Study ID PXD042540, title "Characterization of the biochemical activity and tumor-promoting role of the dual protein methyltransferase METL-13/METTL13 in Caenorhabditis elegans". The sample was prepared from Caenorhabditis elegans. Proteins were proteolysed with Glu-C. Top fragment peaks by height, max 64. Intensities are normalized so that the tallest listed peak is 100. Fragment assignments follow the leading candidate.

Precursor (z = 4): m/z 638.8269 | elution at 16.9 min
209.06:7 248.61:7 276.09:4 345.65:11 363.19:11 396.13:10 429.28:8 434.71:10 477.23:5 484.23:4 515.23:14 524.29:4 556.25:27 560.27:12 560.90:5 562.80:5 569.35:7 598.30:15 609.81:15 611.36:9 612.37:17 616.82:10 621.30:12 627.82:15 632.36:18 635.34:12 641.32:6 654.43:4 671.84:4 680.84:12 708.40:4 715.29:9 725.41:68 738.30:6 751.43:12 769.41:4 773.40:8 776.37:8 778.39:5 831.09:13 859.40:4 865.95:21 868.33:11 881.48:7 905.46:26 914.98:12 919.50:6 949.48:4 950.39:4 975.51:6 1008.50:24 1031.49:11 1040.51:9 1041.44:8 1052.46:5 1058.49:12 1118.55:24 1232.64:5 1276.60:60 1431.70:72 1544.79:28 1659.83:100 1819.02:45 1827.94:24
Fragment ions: {"y9": 1118.55, "y11^2+ +EL": 680.84, "y12 +A": 1431.70, "y13 +L": 1544.79, "y14 +D": 1659.83, "y15^2+ +A": 865.95, "y16 +P": 1827.94, "b6": 611.36, "b7 +N": 725.41, "b21^3+": 773.40, "y11-18^2+": 671.84, "y16-18^2+": 905.46}
ID: GVRVAQNPADLAELPEEKIRMSE
Est. probability: 0.90
Monoisotopic mass: 2551.3064 Da; Intensity explained: 41%; Backbone bonds with an ion: 9 of 22; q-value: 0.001; Source protein: Protein unc-87 (unc-87, P37806); Observed mass: 2551.278 Da; Order not fixed by the main ion series: G1-Q6, E13-L14, P15-M21, S22-E23